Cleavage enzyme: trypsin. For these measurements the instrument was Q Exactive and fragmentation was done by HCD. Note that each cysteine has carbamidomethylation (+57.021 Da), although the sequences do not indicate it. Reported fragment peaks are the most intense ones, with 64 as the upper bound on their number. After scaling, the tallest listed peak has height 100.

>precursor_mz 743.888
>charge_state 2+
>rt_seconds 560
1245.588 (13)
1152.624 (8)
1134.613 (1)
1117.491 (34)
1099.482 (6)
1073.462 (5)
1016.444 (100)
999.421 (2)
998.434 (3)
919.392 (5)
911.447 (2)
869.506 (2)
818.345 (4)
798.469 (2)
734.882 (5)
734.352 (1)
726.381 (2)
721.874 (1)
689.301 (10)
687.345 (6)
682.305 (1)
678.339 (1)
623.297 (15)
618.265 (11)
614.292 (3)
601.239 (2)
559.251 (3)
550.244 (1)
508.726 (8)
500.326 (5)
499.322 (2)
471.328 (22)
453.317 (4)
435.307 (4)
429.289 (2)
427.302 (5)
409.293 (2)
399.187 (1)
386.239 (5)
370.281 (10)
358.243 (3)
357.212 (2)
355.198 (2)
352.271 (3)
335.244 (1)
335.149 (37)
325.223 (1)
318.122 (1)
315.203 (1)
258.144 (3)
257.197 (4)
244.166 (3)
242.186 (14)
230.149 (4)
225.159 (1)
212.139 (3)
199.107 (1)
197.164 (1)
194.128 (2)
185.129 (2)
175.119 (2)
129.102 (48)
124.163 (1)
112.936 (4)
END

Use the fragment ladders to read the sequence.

A precursor at m/z 743.888 with charge 2+ means a neutral mass of 1485.761 Da.

y series, C-terminal residue first, counted from water plus a proton (19.018):
y1 175.119: +156.101 = R
y2 335.149: +160.030 = C(+57.02)
y? 618.265: +283.116 = tentatively P + W, order unknown
y? 689.301: +71.036 = A
y? 818.345: +129.044 = E
y? 919.392: +101.047 = T
y? 1016.444: +97.052 = P
y? 1117.491: +101.047 = T
y? 1245.588: +128.097 = K
From the last y ion to the intact peptide (MH+): 241.18 = tentatively K + L/I, order unknown

b ladder as read from the N-terminus, with a proton (1.007) as the base:
b2 242.186: +241.179 = tentatively K + L/I, order unknown
b3 370.281: +128.095 = K
b4 471.328: +101.047 = T
b? 798.469: +327.141 = a stretch that the mass alone does not identify
b? 869.506: +71.037 = A
b? 1152.624: +283.118 = tentatively P + W, order unknown
How far from the last b ion to MH+ minus water? 316.13 = tentatively C(+57.02) + R, order unknown

These singly charged ions give only part of the sequence: [241.179 Da]KTPTEA[283.118 Da]CR.

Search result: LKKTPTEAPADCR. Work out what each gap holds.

241.179 Da is LK, whose residues add up to 241.179.
283.118 Da is PAD, whose residues add up to 283.117.
Whole peptide: calculated 1485.761 Da, measured 1485.761.

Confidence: confident, 99%
Fragment matches:
* 175.119 = y1
* 199.107 = TP internal
* 212.139 = KT-H2O internal
* 225.159 = b2-NH3
* 230.149 = KT internal
* 242.186 = b2
* 257.197 = KK internal
* 318.122 = y2-NH3
* 335.149 = y2
* 352.271 = b3-H2O
* 358.243 = KKT internal
* 370.281 = b3
* 399.187 = PTEA internal
* 453.317 = b4-H2O
* 471.328 = b4
* 508.726 = y9++
* 550.244 = y10-H2O++
* 559.251 = y10++
* 601.239 = y5-NH3
* 614.292 = y11-H2O++
* 618.265 = y5
* 623.297 = y11++
* 678.339 = y12-H2O++
* 687.345 = y12++
* 689.301 = y6
* 734.882 = p-H2O++
* 798.469 = b7
* 818.345 = y7
* 869.506 = b8
* 919.392 = y8
* 998.434 = y9-H2O
* 999.421 = y9-NH3
* 1016.444 = y9
* 1099.482 = y10-H2O
* 1117.491 = y10
* 1134.613 = b11-H2O
* 1152.624 = b11
* 1245.588 = y11